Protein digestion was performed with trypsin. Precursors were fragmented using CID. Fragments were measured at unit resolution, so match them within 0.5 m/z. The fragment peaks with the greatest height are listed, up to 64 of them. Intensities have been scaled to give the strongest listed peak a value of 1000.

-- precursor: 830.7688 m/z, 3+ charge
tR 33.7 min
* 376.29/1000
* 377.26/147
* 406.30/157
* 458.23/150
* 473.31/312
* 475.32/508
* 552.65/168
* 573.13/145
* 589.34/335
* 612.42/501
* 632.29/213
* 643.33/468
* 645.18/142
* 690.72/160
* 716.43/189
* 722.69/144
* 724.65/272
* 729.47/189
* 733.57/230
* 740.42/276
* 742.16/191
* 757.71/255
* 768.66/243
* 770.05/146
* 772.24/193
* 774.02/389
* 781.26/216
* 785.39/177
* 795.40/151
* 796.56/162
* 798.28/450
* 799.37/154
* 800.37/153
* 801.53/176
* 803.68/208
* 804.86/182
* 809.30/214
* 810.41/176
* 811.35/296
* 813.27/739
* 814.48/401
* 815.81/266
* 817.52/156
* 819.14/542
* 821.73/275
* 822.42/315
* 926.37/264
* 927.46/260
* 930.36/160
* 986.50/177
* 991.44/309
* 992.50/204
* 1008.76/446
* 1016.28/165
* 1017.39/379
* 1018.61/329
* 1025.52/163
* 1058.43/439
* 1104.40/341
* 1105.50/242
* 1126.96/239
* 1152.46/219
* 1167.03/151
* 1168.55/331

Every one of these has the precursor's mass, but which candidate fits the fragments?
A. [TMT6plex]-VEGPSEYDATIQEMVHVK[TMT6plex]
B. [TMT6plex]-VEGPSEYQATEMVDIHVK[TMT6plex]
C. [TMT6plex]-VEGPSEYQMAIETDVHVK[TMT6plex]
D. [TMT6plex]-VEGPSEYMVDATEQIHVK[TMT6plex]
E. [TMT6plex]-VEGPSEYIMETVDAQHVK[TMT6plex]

E: [TMT6plex]-VEGPSEYIMETVDAQHVK[TMT6plex]. b and y ions with a match: 8 for A, 8 for B, 9 for C, 8 for D and 15 for E.

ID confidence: confident
Matched peaks: y1 at 376.29, y1 isotope at 377.26, b2 at 458.23, y2 at 475.32, y3 at 612.42, b11(2+) at 733.57, y4 at 740.42, b12-18(2+) at 774.02, y5 at 811.35, y6 at 926.37, b7 at 991.44, b7 isotope at 992.50, b16(2+) at 1008.76, y16(2+) at 1017.39, y7 at 1025.52, b17(2+) at 1058.43, b8 at 1104.40, b8 isotope at 1105.50